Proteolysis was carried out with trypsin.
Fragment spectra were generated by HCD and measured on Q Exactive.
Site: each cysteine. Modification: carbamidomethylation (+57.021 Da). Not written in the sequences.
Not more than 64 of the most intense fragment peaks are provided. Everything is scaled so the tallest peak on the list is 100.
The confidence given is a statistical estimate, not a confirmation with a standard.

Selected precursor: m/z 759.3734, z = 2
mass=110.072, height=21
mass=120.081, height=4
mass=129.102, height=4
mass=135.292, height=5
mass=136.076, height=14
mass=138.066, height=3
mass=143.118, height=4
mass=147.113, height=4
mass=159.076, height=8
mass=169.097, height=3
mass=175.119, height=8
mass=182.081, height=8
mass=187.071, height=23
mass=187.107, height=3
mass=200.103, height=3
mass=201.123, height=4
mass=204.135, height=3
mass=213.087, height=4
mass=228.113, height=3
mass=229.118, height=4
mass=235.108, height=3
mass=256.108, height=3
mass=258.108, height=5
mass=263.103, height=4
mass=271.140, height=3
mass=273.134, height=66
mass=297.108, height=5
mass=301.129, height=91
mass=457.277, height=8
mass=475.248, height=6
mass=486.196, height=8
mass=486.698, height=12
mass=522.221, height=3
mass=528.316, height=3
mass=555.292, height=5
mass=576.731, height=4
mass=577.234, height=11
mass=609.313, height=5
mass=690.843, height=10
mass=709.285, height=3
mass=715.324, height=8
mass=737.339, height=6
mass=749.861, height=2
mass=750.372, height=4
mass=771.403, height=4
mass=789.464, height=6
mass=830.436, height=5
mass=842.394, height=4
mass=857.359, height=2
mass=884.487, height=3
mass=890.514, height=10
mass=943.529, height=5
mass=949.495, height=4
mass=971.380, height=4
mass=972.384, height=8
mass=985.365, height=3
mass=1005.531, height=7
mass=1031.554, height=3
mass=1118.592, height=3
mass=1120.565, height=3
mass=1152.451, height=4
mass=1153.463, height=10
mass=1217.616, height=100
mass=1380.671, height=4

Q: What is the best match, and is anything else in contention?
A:
1) HYPDDTPVAIAYR	almost certain, 99%

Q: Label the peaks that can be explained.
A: {"175.119": "y1", "789.464": "y7", "890.514": "y8", "1005.531": "y9", "1120.565": "y10", "1217.616": "y11", "609.313": "y11++", "1380.671": "y12", "690.843": "y12++", "301.129": "b2", "273.134": "a2", "750.372": "precursor-H2O++", "213.087": "internal PD", "235.108": "internal AY", "110.072": "immonium H", "136.076": "immonium Y"}